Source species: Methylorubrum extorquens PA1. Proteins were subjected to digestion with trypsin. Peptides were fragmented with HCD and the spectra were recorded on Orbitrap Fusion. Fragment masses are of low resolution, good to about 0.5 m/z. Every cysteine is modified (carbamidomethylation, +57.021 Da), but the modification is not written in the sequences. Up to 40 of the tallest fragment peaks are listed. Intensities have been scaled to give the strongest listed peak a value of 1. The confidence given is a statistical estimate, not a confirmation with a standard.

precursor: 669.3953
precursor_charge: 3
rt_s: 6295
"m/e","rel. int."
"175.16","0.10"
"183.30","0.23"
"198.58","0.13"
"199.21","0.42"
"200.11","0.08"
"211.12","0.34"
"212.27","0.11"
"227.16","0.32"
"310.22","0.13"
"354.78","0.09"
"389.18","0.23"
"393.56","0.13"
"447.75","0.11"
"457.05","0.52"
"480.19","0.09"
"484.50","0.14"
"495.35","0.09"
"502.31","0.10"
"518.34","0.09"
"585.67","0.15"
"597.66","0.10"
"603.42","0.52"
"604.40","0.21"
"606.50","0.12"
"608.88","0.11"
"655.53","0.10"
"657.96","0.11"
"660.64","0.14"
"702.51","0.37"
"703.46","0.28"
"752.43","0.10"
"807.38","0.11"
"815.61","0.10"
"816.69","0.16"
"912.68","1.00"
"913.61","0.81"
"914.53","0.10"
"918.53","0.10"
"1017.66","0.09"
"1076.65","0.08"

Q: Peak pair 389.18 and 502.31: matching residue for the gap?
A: Subtraction gives 113.13, which matches the residue mass of leucine or isoleucine (L/I) (113.08).

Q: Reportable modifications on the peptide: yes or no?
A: None to report.

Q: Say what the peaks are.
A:
175.16	y1 +R
389.18	y3 +IT
502.31	y4 +I
603.42	y5 +T
702.51	y6 +V
815.61	y7 +L
912.68	y8 +P
457.05	y8^2+
227.16	b2 +LL
1076.65	b10-H2O
199.21	a2
604.40	y5 isotope

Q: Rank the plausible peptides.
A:
1. LLFAYSQATVPLVTIITR	0.99

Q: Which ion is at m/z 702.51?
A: mz=702.51; ion=y6; description=the last 6 residues (VTIITR), charge 1+